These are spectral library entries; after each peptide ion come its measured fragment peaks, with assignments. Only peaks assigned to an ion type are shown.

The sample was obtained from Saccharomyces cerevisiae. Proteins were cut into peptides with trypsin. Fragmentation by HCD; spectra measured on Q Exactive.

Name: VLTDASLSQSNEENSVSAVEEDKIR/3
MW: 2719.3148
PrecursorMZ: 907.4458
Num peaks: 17
213.159 72 b(2)+
288.117 21 int(TDA)
416.297 20 y(3)+
531.324 17 y(4)+
569.293 17 b(6)-H2O+
789.410 16 y(6)+
888.478 16 y(7)+
903.433 21 y(16)++
1010.968 48 y(18)++
1011.473 72 y(18)++ iso1
1046.547 100 y(9)+
1067.507 19 y(19)++
1111.025 21 y(20)++
1111.528 53 y(20)++ iso1
1146.567 26 y(21)++
1204.064 17 y(22)++
1346.674 18 y(12)+
Conf.: secure, 99%

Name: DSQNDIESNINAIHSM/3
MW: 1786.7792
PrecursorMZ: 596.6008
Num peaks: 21
175.070 21 a(2)+
203.065 11 b(2)+
313.113 12 b(3)-H2O+
322.186 29 int(AIH)
331.124 8 b(3)+
343.161 8 int(NDI)
356.137 18 y(3)-H2O+
358.131 8 int(QND)
374.147 100 y(3)+
436.228 23 int(NAIH)
469.226 9 y(4)-H2O+
487.230 23 y(4)+
542.181 9 b(5)-H2O+
543.165 8 b(5)-NH3+
558.266 36 y(5)+
560.192 43 b(5)+
655.279 23 y(6)-NH3+
656.255 8 b(6)-NH3+
672.313 69 y(6)+
785.395 19 y(7)+
802.315 8 b(7)+
Conf.: secure, 99%

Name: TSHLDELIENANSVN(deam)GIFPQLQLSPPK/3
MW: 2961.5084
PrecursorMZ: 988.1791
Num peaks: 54
226.118 9 int(PQ)
244.093 3 int(EN)
244.165 12 y(2)+
286.139 3 int(N(deam)GI)
323.206 3 y(3)-H2O+
326.145 5 b(3)+
339.202 7 int(PQL)
341.217 61 y(3)+
428.250 16 y(4)+
439.225 4 b(4)+
467.261 9 int(PQLQ)
504.296 27 y(9)++
541.335 5 y(5)+
554.252 6 b(5)+
576.779 4 b(10)++
577.832 16 y(10)++
580.343 5 int(PQLQL)
612.298 8 b(11)++
667.376 13 int(PQLQLS)
669.398 8 y(6)+
683.296 12 b(6)+
703.829 12 b(13)-H2O++
712.834 12 b(13)++
768.384 3 a(7)+
778.367 4 b(7)-H2O+
782.477 9 y(7)+
796.380 29 b(7)+
839.387 3 b(16)-H2O++
839.882 6 b(16)-NH3++
848.392 6 b(16)++
881.470 3 a(8)+
891.450 4 b(8)-H2O+
909.465 32 b(8)+
1007.586 100 y(9)+
1038.507 19 b(9)+
1152.551 9 b(10)+
1154.656 69 y(10)+
1223.588 15 b(11)+
1267.745 6 y(11)+
1324.762 17 y(12)+
1337.631 6 b(12)+
1406.657 4 b(13)-H2O+
1424.666 4 b(13)+
1439.787 30 y(13)+
1505.722 3 b(14)-H2O+
1506.722 3 b(14)-H2O+ iso1
1523.728 3 b(14)+
1538.859 5 y(14)+
1625.889 3 y(15)+
1638.759 3 b(15)+
1695.785 7 b(16)+
1808.860 8 b(17)+
1938.912 3 b(18)-NH3+
1955.939 7 b(18)+
Conf.: secure, 99%